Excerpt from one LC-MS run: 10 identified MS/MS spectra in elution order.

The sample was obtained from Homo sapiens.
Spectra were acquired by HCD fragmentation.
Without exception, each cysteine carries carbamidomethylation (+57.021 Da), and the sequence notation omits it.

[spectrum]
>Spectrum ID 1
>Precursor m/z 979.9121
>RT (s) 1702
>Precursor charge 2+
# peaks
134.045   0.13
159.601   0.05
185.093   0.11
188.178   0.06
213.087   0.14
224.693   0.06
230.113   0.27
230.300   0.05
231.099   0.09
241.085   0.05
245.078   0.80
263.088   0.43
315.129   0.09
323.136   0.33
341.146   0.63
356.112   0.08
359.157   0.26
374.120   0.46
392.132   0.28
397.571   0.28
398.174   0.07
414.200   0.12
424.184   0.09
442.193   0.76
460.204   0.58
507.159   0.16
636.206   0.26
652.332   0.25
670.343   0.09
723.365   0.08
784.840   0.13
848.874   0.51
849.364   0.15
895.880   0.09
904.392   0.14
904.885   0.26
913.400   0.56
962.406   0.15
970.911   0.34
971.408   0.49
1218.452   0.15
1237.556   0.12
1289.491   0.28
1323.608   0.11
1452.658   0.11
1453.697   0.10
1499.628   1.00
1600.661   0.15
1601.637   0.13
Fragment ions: y1 +D at 134.045, y2 +E at 263.088, y3 +E at 392.132, y4 +D at 507.159, y5 +E at 636.206, y10 at 1218.452, y11 +A at 1289.491, y13 +PL at 1499.628, y14 +T at 1600.661, b2 +ET at 231.099, b3 +Q at 359.157, b4 +T at 460.204, b6 +PL at 670.343, b12 at 1323.608, b13 +E at 1452.658, b15^2 +DE at 848.874, b16^2 +E at 913.400, y2-H2O at 245.078, y3-H2O at 374.120, b2-H2O at 213.087, b3-H2O at 341.146, b4-H2O at 442.193, b6-H2O at 652.332, b7-H2O at 723.365, b16-H2O^2 at 904.392, b16-NH3^2 at 904.885, p-H2O^2 at 970.911, p-NH3^2 at 971.408, int(TQ) at 230.113
Likeliest peptide: ETQTPLATHQSEEDEED
Conf.: 99%
Protein's organism: Homo sapiens | Measured neutral mass: 1957.810 Da | Order taken from the database: E1-T2, P5-L6, T8-E12

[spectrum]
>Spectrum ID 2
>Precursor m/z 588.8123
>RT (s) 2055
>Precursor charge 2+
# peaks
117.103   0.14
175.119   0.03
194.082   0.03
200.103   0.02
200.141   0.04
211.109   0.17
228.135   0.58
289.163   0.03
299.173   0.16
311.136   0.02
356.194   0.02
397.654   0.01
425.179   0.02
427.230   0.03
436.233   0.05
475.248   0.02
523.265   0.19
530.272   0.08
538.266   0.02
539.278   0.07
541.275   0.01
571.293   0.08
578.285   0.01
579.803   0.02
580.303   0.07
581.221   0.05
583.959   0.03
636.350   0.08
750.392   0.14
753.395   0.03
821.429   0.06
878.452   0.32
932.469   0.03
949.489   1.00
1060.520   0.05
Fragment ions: y1 +R at 175.119, y2 +N at 289.163, y3 +F at 436.233, y4 +S at 523.265, y5 +L at 636.350, y6 +N at 750.392, y7 +A at 821.429, y8 +G at 878.452, y9 +A at 949.489, y9^2 at 475.248, y10^2 +Q at 539.278, b2 +VQ at 228.135, b3 +A at 299.173, b4 +G at 356.194, b5 +A at 427.230, b6 +N at 541.275, y9-NH3 at 932.469, y10-NH3 at 1060.520, y10-H2O^2 at 530.272, b2-NH3 at 211.109, a2 at 200.141, p-H2O^2 at 579.803, p-NH3^2 at 580.303, int(QA) at 200.103
Likeliest peptide: VQAGANLSFNR
Conf.: 99%
Protein's organism: Homo sapiens | Measured neutral mass: 1175.610 Da | Order taken from the database: none

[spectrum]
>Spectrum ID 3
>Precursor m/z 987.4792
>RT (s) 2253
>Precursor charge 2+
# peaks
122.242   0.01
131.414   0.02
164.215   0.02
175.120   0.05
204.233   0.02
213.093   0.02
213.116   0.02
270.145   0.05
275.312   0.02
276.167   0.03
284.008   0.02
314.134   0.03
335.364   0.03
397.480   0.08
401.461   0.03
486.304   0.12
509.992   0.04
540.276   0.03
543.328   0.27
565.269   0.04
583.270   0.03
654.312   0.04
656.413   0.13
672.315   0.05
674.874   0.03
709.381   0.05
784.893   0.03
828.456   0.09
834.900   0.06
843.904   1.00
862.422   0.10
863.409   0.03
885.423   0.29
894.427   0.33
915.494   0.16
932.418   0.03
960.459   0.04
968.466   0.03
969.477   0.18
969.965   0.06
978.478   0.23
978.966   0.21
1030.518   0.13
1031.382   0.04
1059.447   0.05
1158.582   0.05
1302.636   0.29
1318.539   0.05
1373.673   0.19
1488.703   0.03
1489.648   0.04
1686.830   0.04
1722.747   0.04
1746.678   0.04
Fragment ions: y1 +R at 175.120, y2 +T at 276.167, y4 +PL at 486.304, y5 +G at 543.328, y6 +L at 656.413, y8 +GD at 828.456, y9 +S at 915.494, y10 +D at 1030.518, y11 +Q at 1158.582, y13 +GS at 1302.636, y14 +A at 1373.673, y17^2 +PSE at 843.904, y18^2 +T at 894.427, b7 at 672.315, b14 at 1318.539, y17-H2O^2 at 834.900, y18-H2O^2 at 885.423, b3-H2O at 270.145, b6-H2O at 583.270, b7-H2O at 654.312, p-H2O^2 at 978.478, p-NH3^2 at 978.966, int(PSE) at 314.134
Likeliest peptide: VSTPSEAGSQDSGDLGPLTR
Conf.: 99%
Protein's organism: Homo sapiens | Measured neutral mass: 1972.944 Da | Order taken from the database: V1-S2, P4-E6, G8-S9, G13-D14, P17-L18

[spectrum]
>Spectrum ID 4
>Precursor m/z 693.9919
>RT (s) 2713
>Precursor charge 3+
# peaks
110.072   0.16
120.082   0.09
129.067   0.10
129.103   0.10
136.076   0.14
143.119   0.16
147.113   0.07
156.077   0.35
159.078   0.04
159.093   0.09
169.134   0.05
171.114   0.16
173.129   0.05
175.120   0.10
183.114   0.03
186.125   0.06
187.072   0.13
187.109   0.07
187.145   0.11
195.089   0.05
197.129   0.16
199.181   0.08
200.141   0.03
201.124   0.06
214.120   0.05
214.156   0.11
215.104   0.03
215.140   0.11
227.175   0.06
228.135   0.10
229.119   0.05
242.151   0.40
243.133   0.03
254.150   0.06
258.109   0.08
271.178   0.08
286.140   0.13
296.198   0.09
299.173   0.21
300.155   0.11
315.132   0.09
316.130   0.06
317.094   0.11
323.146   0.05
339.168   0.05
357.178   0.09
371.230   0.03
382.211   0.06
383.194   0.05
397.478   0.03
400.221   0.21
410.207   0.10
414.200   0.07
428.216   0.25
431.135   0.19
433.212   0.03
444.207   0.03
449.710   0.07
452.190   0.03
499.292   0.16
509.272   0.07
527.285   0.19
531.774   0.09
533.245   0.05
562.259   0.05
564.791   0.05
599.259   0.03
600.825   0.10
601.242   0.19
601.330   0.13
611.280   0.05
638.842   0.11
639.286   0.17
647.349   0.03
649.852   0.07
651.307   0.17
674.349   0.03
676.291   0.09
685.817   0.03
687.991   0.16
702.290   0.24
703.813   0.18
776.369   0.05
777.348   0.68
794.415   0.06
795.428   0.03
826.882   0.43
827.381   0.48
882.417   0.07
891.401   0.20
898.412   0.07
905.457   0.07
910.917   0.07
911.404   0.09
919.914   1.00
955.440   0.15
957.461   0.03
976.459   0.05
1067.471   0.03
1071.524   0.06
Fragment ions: y1 +H at 156.077, y3 +N[+0.9840]C at 431.135, y5 +GI at 601.242, y6 +T at 702.290, y8 +PV at 898.412, y8^2 at 449.710, y9 +G at 955.440, y12^2 +GHQ at 639.286, y13^2 +E at 703.813, y14^2 +F at 777.348, y15^2 +V at 826.882, y16^2 +E at 891.401, y17^2 +G at 919.914, y18^2 +I at 976.459, y18^3 at 651.307, b2 +AG at 129.067, b3 +I at 242.151, b4 +G at 299.173, b5 +E at 428.216, b6 +V at 527.285, b7 +F at 674.349, y10-H2O^2 at 533.245, y17-H2O^2 at 910.917, y17-NH3^2 at 911.404, b5-H2O at 410.207, b6-H2O at 509.272, a3 at 214.156, a4 at 271.178, a5 at 400.221, a6 at 499.292, p-H2O^3 at 687.991, int(GI-CO) at 143.119, int(TG) at 159.078, int(PV-CO) at 169.134, int(GI) at 171.114, int(VT-CO) at 173.129, int(VT-H2O) at 183.114, int(GE) at 187.072, int(GH) at 195.089, int(PV) at 197.129, int(VT) at 201.124, int(GIG) at 228.135, int(EV) at 229.119, int(GPV) at 254.150, int(GEV) at 286.140, int(IGE) at 300.155, int(GHQ) at 323.146, int(GIGE) at 357.178, int(VTGI) at 371.230, int(QGPV) at 382.211, int(GEVF) at 433.212, int(EGHQ) at 452.190, H immonium at 110.072, F immonium at 120.082, y15^2 M+1 at 827.381
Likeliest peptide: AGIGEVFEGHQGPVTGIN[+0.9840]CH
Conf.: 99%
Protein's organism: Homo sapiens | Measured neutral mass: 2078.954 Da | Order taken from the database: A1-G2, G9-Q11, P13-V14, G16-I17, N18-C19

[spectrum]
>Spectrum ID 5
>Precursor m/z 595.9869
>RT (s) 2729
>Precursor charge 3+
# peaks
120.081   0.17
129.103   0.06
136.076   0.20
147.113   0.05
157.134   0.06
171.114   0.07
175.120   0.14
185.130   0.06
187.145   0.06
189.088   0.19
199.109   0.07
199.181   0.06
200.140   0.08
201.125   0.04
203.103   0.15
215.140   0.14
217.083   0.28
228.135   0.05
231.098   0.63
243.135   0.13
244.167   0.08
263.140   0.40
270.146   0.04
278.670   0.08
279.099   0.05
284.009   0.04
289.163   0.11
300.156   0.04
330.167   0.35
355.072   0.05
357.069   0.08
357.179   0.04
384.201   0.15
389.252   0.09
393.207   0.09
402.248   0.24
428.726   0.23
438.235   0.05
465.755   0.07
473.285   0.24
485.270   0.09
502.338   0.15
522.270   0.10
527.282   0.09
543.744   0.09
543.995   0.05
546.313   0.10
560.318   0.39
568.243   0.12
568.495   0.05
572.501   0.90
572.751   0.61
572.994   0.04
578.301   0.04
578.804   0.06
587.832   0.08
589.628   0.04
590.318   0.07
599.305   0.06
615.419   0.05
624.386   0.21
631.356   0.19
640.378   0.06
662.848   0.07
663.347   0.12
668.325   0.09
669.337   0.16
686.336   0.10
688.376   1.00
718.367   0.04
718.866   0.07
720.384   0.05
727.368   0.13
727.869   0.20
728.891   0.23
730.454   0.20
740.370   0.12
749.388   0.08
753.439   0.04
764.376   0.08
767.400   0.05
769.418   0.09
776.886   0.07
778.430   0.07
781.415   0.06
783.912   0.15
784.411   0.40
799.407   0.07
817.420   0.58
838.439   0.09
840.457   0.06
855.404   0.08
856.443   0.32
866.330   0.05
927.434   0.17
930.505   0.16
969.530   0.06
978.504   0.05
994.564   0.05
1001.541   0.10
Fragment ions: y1 +R at 175.120, y2 +N at 289.163, y3 +L at 402.248, y4 +A at 473.285, y5 +S at 560.318, y6 +A at 631.356, y7 +G at 688.376, y8 +E at 817.420, y9 +I at 930.505, y9^2 at 465.755, y10 +A at 1001.541, y15^2 at 728.891, y16^2 +V at 778.430, b2 +TE at 231.098, b3 +V at 330.167, b6 +PTA at 599.305, b7 +S at 686.336, b9 +VA at 856.443, b10 +I at 969.530, y8-H2O at 799.407, y15-NH3^2 at 720.384, y16-H2O^2 at 769.418, b7-H2O at 668.325, b8-H2O at 767.400, b9-H2O at 838.439, a2 at 203.103, int(PTA) at 270.146, int(IEG) at 300.156, int(PTAS) at 357.179, int(PTASVA) at 527.282
Likeliest peptide: TEVPTASVAIEGASALNR
Conf.: 99%
Protein's organism: Homo sapiens | Measured neutral mass: 1784.939 Da | Order taken from the database: T1-E2, P4-A6

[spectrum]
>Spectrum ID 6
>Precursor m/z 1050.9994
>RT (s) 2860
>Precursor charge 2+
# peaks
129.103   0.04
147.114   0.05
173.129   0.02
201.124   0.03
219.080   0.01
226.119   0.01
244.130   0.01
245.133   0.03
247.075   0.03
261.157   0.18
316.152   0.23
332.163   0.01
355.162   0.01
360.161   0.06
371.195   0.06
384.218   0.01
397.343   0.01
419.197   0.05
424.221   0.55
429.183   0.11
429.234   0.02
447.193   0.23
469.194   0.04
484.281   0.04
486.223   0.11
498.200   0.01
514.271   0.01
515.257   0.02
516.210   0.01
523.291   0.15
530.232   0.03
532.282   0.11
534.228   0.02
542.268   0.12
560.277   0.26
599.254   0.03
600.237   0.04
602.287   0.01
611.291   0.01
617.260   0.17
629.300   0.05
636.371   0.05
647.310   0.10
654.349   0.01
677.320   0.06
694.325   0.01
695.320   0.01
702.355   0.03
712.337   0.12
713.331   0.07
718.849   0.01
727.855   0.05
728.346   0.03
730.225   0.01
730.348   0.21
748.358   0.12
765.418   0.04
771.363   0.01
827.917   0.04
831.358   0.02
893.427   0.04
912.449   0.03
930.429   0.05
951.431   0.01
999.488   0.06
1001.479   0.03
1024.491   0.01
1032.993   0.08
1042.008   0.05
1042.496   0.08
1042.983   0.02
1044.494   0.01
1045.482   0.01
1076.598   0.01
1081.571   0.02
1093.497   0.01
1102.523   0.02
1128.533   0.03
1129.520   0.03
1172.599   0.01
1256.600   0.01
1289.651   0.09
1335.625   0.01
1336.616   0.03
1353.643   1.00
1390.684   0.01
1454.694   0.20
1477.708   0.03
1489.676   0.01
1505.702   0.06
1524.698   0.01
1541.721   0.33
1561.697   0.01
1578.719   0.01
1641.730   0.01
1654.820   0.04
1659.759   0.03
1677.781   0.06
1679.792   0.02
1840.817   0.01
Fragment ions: y1 +K at 147.114, y2 +N at 261.157, y3 +Y at 424.221, y4 +V at 523.291, y5 +L at 636.371, y6 +E at 765.418, y7 +M[+15.9949] at 912.449, y8 +S at 999.488, y9 +E at 1128.533, y10 +Q at 1256.600, y11 +P at 1353.643, y11^2 at 677.320, y12 +T at 1454.694, y12^2 at 727.855, y13 +S at 1541.721, y13^2 at 771.363, y14 +L at 1654.820, y14^2 at 827.917, y15^2 +M at 893.427, b2 +SL at 201.124, b3 +D at 316.152, b4 +M at 447.193, b5 +L at 560.277, b6 +S at 647.310, b7 +T at 748.358, b10 +PQE at 1102.523, b14 at 1578.719, b15 +V at 1677.781, y1-H2O at 129.103, y2-NH3 at 244.130, y11-CH4SO at 1289.651, y11-H2O at 1335.625, y11-NH3 at 1336.616, y12-CH4SO at 1390.684, y12-H2O^2 at 718.849, y13-NH3 at 1524.698, b4-H2O at 429.183, b5-H2O at 542.268, b6-H2O at 629.300, b7-H2O at 730.348, b14-NH3 at 1561.697, b15-H2O at 1659.759, a2 at 173.129, a4 at 419.197, a5 at 532.282, p-NH3^2 at 1042.496, int(DM-CO) at 219.080, int(PQ) at 226.119, int(ML) at 245.133, int(DM) at 247.075, int(MLS) at 332.163, int(PQE) at 355.162, int(LDM) at 360.161
Likeliest peptide: SLDMLSTPQESM[+15.9949]ELVYNK
Conf.: 99%
Protein's organism: Homo sapiens | Measured neutral mass: 2099.984 Da | Order taken from the database: S1-L2

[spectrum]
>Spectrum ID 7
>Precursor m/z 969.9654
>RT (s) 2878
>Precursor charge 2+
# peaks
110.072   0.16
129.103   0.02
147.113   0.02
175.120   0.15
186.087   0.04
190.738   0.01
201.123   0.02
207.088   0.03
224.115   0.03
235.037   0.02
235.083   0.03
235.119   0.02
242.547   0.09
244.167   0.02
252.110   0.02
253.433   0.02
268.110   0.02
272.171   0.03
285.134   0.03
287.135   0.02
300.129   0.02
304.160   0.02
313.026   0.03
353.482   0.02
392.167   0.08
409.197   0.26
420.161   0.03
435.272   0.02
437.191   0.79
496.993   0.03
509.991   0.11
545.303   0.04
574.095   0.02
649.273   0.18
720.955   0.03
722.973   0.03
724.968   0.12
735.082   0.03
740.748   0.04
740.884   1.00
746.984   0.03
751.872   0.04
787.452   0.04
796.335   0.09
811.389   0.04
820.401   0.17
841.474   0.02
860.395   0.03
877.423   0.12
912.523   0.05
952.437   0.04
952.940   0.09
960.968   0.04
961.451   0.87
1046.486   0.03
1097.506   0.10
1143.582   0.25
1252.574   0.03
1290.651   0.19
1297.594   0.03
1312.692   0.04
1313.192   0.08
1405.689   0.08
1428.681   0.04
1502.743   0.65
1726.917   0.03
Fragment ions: y1 +R at 175.120, y2 +E at 304.160, y4 +QL at 545.303, y9 at 1143.582, y10 +F at 1290.651, y11 +D at 1405.689, y12 +P at 1502.743, y12^2 at 751.872, y13^2 +H at 820.401, y14^2 +N at 877.423, b2 +NA at 186.087, b3 +N at 300.129, b4 +H at 437.191, b6 +PD at 649.273, b7 +F at 796.335, y2-NH3 at 287.135, y13-H2O^2 at 811.389, b4-NH3 at 420.161, a4 at 409.197, p-H2O^2 at 960.968, p-NH3^2 at 961.451, int(NH-CO) at 224.115, int(HP) at 235.119, int(NH) at 252.110, H immonium at 110.072
Likeliest peptide: NANHPDFPMQIEQLER
Conf.: 99%
Protein's organism: Homo sapiens | Measured neutral mass: 1937.916 Da | Order taken from the database: N1-A2, P8-E12, Q13-L14

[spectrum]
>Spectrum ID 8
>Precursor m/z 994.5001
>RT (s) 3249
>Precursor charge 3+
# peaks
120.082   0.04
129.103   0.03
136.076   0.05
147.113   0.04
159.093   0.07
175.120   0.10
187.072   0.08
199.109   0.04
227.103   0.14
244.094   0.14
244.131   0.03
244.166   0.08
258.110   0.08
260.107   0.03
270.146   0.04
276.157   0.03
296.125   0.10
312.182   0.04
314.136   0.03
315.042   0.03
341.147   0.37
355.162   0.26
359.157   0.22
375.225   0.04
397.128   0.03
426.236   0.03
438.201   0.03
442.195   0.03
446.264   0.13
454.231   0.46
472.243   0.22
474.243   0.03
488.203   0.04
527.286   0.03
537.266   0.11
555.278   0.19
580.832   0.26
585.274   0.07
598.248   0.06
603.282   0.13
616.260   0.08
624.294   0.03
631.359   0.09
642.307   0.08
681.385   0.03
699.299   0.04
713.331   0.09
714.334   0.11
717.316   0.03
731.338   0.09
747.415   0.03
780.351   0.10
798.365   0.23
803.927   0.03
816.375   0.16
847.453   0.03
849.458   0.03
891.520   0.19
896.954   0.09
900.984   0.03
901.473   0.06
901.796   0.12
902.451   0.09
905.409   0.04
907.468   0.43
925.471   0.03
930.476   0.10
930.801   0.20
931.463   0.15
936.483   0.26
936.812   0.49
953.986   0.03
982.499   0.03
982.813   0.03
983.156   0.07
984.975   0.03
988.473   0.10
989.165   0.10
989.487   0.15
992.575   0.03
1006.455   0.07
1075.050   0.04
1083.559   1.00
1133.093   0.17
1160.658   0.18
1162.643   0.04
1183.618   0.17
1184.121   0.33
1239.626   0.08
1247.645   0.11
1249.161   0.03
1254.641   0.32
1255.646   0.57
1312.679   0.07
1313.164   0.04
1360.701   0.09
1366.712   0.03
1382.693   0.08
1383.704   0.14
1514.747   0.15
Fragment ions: y1 +R at 175.120, y2 +H at 312.182, y6 at 681.385, y8 +PI at 891.520, y8^2 at 446.264, y9 +T at 992.575, y11 +PA at 1160.658, y11^2 at 580.832, y12^2 +T at 631.359, y15^2 +SEE at 803.927, y16^2 +W at 896.954, y19^2 +PYL at 1083.559, y20^2 +V at 1133.093, y21^2 +T at 1183.618, y22^2 +Q at 1247.645, y24^2 +PE at 1360.701, y24^3 at 907.468, y25^3 +S at 936.483, b4 at 359.157, b5 +E at 488.203, b6 +Q at 616.260, b7 +T at 717.316, b8 +V at 816.375, y19-NH3^2 at 1075.050, b3-H2O at 244.094, b4-H2O at 341.147, b6-H2O at 598.248, b7-H2O at 699.299, b8-H2O at 798.365, int(TPA) at 270.146, int(SPE-H2O) at 296.125, int(SPE) at 314.136, int(PEQ) at 355.162, int(QTVP) at 426.236, int(SPEQ) at 442.195, int(PEQTV) at 555.278, Y immonium at 136.076, W immonium at 159.093, y25^3 M+1 at 936.812, y21^2 M+1 at 1184.121
Likeliest peptide: SSSPEQTVPYLWSEETPATPIGQAIHR
Conf.: 99%
Protein's organism: Homo sapiens | Measured neutral mass: 2980.478 Da | Order taken from the database: P9-L11, S13-E15, P17-A18, P20-I21, G22-I25

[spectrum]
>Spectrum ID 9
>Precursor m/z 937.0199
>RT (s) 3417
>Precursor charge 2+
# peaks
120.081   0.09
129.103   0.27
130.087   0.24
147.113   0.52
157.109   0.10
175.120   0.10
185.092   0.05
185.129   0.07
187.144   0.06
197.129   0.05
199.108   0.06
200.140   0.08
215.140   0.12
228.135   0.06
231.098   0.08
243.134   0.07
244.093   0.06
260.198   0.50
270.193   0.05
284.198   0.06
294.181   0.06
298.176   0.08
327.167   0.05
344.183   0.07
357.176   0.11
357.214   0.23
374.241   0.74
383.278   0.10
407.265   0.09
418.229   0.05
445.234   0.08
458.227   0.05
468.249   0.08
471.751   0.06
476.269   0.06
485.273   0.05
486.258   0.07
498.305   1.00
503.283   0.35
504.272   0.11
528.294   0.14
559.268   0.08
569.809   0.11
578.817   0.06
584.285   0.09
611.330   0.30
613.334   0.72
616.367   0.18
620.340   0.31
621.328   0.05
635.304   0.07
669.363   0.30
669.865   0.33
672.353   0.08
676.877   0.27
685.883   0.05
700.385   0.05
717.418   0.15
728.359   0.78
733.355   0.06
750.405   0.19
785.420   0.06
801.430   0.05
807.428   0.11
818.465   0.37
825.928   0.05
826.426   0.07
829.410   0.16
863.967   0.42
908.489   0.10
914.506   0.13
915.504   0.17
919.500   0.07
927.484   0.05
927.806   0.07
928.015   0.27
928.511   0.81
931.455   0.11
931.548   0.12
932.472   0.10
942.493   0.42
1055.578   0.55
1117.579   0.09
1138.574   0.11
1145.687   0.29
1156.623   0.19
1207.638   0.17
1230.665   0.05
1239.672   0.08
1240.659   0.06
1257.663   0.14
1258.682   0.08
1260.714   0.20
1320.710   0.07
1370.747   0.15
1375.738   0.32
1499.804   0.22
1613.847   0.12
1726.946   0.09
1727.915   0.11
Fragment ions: y1 +K at 147.113, y2 +L at 260.198, y3 +N at 374.241, y4 +E at 503.283, y5 +L at 616.367, y6 +T at 717.418, y7 +T at 818.465, y8 +I at 931.548, y10 +TI at 1145.687, y11 +D at 1260.714, y12 +D at 1375.738, b2 +RI at 270.193, b3 +L at 383.278, b4 +D at 498.305, b5 +D at 613.334, b6 +D at 728.359, b7 +T at 829.410, b8 +I at 942.493, b8^2 at 471.751, b9 +I at 1055.578, b9^2 at 528.294, b10 +T at 1156.623, b10^2 at 578.817, b11 +T at 1257.663, b12 +L at 1370.747, b12^2 at 685.883, b13 +E at 1499.804, b13^2 at 750.405, b14 +N at 1613.847, b14^2 at 807.428, b15^2 +L at 863.967, y1-H2O at 129.103, y1-NH3 at 130.087, y3-NH3 at 357.214, y4-H2O at 485.273, y4-NH3 at 486.258, y6-NH3 at 700.385, b10-H2O^2 at 569.809, b11-H2O at 1239.672, b11-NH3 at 1240.659, b11-H2O^2 at 620.340, b12-H2O^2 at 676.877, p-H2O^2 at 928.015, p-NH3^2 at 928.511, int(TI-CO) at 187.144, int(TI-H2O) at 197.129, int(NL-CO) at 200.140, int(TI) at 215.140, int(NL) at 228.135, int(LE) at 243.134, int(EN) at 244.093, int(TLE) at 344.183, int(LEN) at 357.176, int(TTLE) at 445.234, int(TLEN) at 458.227
Likeliest peptide: RILDDDTIITTLENLK
Conf.: 99%
Protein's organism: Homo sapiens | Measured neutral mass: 1872.025 Da | Order taken from the database: R1-I2

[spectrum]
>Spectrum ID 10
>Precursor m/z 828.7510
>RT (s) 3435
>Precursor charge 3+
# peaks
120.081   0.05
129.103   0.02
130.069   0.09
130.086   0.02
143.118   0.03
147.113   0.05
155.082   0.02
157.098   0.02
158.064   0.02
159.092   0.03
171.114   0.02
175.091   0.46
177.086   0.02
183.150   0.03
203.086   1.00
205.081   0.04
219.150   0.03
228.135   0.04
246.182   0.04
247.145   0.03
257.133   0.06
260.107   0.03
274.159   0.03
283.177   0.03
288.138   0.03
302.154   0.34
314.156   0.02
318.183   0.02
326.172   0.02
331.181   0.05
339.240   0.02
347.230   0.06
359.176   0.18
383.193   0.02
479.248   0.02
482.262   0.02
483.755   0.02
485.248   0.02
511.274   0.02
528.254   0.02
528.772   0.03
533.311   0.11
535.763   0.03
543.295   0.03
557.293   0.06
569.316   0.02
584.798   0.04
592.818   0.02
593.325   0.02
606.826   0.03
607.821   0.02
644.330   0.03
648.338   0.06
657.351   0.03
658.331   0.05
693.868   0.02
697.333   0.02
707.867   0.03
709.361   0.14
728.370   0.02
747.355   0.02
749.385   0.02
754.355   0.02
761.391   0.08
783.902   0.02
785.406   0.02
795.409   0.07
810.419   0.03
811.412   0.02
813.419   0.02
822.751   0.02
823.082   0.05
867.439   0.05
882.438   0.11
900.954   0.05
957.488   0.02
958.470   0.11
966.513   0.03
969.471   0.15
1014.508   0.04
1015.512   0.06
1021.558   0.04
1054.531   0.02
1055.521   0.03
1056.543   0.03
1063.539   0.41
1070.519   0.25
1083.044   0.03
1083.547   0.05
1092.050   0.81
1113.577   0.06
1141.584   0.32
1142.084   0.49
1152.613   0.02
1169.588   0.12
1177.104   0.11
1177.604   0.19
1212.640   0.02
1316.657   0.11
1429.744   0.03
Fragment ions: y1 +K at 147.113, y2 +V at 246.182, y3 +T at 347.230, y4 +W at 533.311, y5 +D at 648.338, y6 +F at 795.409, y7 +S at 882.438, y8 +S at 969.471, y9 +T at 1070.519, y9^2 at 535.763, y10 +V at 1169.588, y11 +F at 1316.657, y12 +L at 1429.744, y13^2 +H at 783.902, y15^2 +FS at 900.954, y16^2 +D at 958.470, y18^2 +PI at 1063.539, y19^2 +G at 1092.050, y19^3 at 728.370, y20^2 +V at 1141.584, y20^3 at 761.391, y21^2 +A at 1177.104, b2 +MA at 203.086, b3 +V at 302.154, b4 +G at 359.176, b6 +PI at 569.316, b10^2 at 528.254, b11^2 +L at 584.798, b12^2 +F at 658.331, b13^2 +V at 707.867, y1-H2O at 129.103, y1-NH3 at 130.086, y18-H2O^2 at 1054.531, y19-H2O^2 at 1083.044, b14-H2O^2 at 749.385, a2 at 175.091, a3 at 274.159, a4 at 331.181, p-H2O^3 at 822.751, p-NH3^3 at 823.082, int(AV-CO) at 143.118, int(GP) at 155.082, int(VG) at 157.098, int(AV) at 171.114, int(FV-CO) at 219.150, int(AVG) at 228.135, int(FV) at 247.145, int(PID) at 326.172, int(GPID) at 383.193, int(PIDFSH) at 697.333, F immonium at 120.081, W immonium at 159.092, y19-H2O^2 M+1 at 1083.547, y20^2 M+1 at 1142.084, y21^2 M+1 at 1177.604
Likeliest peptide: MAVGPIDFSHLFVTSSFDWTVK
Conf.: 99%
Protein's organism: Homo sapiens | Measured neutral mass: 2483.231 Da | Order taken from the database: P5-I6, F8-S9